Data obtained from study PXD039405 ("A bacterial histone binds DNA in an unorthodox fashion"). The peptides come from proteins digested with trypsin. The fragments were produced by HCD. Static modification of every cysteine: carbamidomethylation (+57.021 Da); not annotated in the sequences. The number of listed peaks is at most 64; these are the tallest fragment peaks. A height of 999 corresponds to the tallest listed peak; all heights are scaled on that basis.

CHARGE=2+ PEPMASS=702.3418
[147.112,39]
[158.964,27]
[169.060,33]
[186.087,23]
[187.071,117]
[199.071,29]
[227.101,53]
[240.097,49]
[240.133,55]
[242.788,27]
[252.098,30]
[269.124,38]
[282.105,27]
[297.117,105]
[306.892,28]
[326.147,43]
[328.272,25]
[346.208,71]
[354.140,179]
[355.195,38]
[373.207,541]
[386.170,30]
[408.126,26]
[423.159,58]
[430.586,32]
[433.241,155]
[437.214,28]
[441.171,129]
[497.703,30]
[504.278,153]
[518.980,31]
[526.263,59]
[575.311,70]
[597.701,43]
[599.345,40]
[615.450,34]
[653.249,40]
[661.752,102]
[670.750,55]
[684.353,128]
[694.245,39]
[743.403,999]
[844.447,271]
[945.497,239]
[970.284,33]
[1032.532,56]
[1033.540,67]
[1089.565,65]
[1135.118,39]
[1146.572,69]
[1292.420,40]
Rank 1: EGAGGSTTPAAASGAAK
How sure: almost certain, 99%
PTMs: none | Chemical formula: C56H94N18O24 | Error: +0.2 ppm | Backbone bonds with an ion: 12 of 16 | Protein match: Uncharacterized protein (Bd0149, Q6MRD8) | Protein's organism: Bdellovibrio bacteriovorus | Measured neutral mass: 1402.669 Da | Termini: one end was not made by the enzyme
Marked peaks:
y1 +K: 147.112
y4 +GAA: 346.208
y5 +S: 433.241
y6 +A: 504.278
y7 +A: 575.311
y9 +PA: 743.403
y10 +T: 844.447
y11 +T: 945.497
y12 +S: 1032.532
y13 +G: 1089.565
y14 +G: 1146.572
b2 +EG: 187.071
b2-18: 169.060
b3-18: 240.097
b4-18: 297.117
b5-18: 354.140
b6-18: 441.171
int(GAG): 186.087
int(PAA): 240.133
y12 iso1: 1033.540